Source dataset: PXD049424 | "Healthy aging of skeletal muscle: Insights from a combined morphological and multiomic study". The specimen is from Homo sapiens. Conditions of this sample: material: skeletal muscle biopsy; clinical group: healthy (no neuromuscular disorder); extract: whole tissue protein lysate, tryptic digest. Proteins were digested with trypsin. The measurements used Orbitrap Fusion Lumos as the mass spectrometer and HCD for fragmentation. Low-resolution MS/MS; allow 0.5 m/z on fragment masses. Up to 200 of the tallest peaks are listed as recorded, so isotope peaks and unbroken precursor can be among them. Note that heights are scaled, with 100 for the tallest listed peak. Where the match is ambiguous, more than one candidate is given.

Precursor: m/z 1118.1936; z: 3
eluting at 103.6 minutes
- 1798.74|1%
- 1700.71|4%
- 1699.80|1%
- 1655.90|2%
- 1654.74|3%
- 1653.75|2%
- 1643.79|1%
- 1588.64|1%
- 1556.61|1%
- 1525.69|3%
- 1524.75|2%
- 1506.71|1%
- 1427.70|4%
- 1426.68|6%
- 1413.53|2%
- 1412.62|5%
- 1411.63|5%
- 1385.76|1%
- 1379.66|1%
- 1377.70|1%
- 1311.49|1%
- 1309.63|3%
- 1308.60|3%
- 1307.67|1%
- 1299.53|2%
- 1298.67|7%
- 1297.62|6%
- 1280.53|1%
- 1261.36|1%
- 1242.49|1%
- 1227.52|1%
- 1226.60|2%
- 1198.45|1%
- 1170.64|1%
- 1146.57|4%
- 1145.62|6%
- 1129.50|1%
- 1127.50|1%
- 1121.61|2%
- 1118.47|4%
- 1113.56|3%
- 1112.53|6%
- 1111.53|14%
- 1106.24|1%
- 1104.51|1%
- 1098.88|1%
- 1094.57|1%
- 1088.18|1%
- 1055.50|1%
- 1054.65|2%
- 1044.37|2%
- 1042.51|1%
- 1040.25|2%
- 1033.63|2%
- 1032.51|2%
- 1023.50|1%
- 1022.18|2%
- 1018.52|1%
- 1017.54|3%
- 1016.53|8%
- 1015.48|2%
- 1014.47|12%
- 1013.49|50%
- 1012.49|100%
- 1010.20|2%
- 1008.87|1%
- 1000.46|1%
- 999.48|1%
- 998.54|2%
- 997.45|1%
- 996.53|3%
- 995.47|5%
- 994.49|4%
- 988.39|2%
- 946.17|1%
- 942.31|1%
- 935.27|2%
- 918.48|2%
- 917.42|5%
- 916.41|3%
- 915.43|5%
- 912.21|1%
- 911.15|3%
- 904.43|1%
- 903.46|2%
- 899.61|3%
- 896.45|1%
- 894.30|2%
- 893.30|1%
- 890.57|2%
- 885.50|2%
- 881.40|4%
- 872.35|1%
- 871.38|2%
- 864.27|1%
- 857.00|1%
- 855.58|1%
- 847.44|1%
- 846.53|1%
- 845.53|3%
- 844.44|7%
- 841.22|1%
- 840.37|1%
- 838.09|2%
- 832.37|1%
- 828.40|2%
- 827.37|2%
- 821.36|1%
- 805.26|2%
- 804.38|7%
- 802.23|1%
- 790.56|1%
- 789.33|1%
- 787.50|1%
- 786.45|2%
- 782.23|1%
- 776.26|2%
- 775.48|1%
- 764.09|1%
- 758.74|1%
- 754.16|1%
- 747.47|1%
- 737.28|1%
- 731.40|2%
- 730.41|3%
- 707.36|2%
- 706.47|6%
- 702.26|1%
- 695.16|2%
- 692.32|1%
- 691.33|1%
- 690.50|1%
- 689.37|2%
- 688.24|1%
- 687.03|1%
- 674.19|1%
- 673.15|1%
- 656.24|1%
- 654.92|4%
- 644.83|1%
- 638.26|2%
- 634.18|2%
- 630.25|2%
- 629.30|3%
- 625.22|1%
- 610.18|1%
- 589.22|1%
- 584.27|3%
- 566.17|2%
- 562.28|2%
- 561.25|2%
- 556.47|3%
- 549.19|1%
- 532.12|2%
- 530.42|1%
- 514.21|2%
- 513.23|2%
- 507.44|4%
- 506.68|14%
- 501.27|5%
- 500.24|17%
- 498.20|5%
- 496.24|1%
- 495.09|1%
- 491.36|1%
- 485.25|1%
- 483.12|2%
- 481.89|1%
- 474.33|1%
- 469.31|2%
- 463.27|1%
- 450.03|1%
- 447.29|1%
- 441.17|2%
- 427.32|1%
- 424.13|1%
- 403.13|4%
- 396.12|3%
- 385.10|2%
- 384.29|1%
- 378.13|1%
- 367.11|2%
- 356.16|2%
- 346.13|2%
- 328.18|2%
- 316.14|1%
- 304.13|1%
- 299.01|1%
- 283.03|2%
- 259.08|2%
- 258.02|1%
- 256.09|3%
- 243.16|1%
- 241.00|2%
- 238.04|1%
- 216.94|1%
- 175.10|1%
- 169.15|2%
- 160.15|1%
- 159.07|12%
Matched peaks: {"159.07": "immonium W", "385.10": "y3-H2O+", "403.13": "y3+", "500.24": "y4+", "501.27": "y4+ M+1", "506.68": "y9++", "584.27": "b7+", "629.30": "y5+", "630.25": "y5+ M+1", "730.41": "y6+", "731.40": "y6+ M+1", "786.45": "b9-H2O+", "787.50": "b9-H2O+ M+1", "804.38": "b9+", "805.26": "b9+ M+1", "844.44": "y7+", "845.53": "y7+ M+1", "915.43": "y8+", "916.41": "y8+ M+1", "917.42": "b10+", "918.48": "b10+ M+1", "994.49": "y9-H2O+", "995.47": "y9-NH3+", "996.53": "y9-NH3+ M+1", "1012.49": "y9+", "1013.49": "y9+ M+1", "1016.53": "b11+", "1017.54": "b11+ M+1", "1111.53": "y10+", "1112.53": "y10+ M+1", "1145.62": "b12+", "1146.57": "b12+ M+1", "1297.62": "y11+", "1308.60": "b13+", "1309.63": "b13+ M+1", "1411.63": "b14+", "1426.68": "y12+", "1427.70": "y12+ M+1"}
Matches: {"IGAGGIDGYLVEYCLEGSEEWVPANTEPVER": "99%"}
Modifications: none | Monoisotopic mass: 3351.5605 Da | Mass error: -0.5 ppm | Explained intensity: 54% | Protein: Myosin-binding protein C, fast-type (MYBPC2, Q14324) | Protein positions: 763-793 | Protein's organism: Homo sapiens | Residues the ladder does not order: I1-D7, G8-Y9, L15-E19, V29-R31